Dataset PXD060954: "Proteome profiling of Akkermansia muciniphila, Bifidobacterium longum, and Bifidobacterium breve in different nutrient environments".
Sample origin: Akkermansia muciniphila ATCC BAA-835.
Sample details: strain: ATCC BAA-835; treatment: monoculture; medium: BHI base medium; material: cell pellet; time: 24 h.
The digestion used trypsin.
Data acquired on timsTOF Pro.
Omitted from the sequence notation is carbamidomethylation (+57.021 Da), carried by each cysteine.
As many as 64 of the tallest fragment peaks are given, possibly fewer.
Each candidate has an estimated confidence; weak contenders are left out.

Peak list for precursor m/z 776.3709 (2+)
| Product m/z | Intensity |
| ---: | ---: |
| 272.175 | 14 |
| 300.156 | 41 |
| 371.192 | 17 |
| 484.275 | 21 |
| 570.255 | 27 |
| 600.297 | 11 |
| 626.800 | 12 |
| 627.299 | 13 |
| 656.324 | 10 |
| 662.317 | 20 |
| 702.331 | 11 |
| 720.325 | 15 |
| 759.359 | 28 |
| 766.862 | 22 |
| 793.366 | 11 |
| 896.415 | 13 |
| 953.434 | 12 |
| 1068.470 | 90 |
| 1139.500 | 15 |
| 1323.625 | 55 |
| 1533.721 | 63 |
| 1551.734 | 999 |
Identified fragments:
272.175,y2 +PR
702.331,y6
759.359,y7 +G
896.415,y8 +H
953.434,y9 +G
1068.470,y10 +N[+0.9840]
1139.500,y11 +A
570.255,y11^2
626.800,y12^2 +L
1323.625,y13 +A
662.317,y13^2
300.156,b3 +LDA
484.275,b5 +LA
656.324,b7 +N[+0.9840]G
1551.734,p
371.192,int. DALA
627.299,y12^2 13C
Top hit: LDALAN[+0.9840]GHGTEEAPR
Confidence in the match: 0.99
PTMs: deamidation on N6 | Elemental formula: C64H102N20O25 | Monoisotopic mass: 1550.7325 Da | Precursor mass error: -3.4 ppm | Share of listed intensity explained: 92% | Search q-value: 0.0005 | Protein: oligopeptidase A (Amuc_2167, B2UPU6)